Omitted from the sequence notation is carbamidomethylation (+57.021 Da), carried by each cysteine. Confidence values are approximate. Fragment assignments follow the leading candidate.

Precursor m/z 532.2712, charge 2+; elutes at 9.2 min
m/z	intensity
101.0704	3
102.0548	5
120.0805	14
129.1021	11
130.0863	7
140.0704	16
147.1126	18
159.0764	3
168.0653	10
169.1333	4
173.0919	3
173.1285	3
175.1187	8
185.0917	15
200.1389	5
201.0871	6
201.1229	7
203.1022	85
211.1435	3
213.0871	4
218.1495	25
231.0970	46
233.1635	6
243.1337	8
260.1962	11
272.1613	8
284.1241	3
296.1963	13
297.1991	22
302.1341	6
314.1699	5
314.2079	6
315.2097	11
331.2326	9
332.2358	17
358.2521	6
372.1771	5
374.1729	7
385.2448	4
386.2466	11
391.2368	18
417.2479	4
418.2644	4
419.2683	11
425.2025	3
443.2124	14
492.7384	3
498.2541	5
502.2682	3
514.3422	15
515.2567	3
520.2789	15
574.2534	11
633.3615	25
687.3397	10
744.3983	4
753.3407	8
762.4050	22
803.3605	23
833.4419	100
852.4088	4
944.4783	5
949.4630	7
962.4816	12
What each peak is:
| m/z | ion |
|---|---|
| 102.0548 | Imm-E |
| 129.1021 | y1-H2O |
| 130.0863 | y1-NH3 |
| 147.1126 | y1 |
| 173.0919 | internal-EA-CO |
| 201.0871 | internal-EA |
| 203.1022 | a2 |
| 213.0871 | b2-H2O |
| 231.0970 | b2 |
| 243.1337 | internal-EL |
| 260.1962 | y2 |
| 284.1241 | b3-H2O |
| 302.1341 | b3 |
| 314.1699 | internal-AEL |
| 372.1771 | internal-ELE |
| 374.1729 | internal-LEM |
| 391.2368 | y3 |
| 443.2124 | internal-EAEL |
| 502.2682 | y4-H2O |
| 520.2789 | y4 |
| 633.3615 | y5 |
| 744.3983 | y6-H2O |
| 762.4050 | y6 |
| 833.4419 | y7 |
| 944.4783 | y8-H2O |
| 962.4816 | y8 |
Best candidate: TEAELEMLK (0.99)
Modifications: none
Elemental formula: C45H78N10O17S
Monoisotopic mass: 1062.5267 Da
Mass error: +1.1 ppm
Backbone bonds with an ion: 8 of 8
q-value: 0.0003
Observed mass: 1062.528 Da

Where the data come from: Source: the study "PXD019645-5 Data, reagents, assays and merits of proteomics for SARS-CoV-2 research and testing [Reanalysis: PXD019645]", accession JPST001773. enzyme=trypsin. Measurements were performed with Orbitrap Fusion Lumos as the instrument.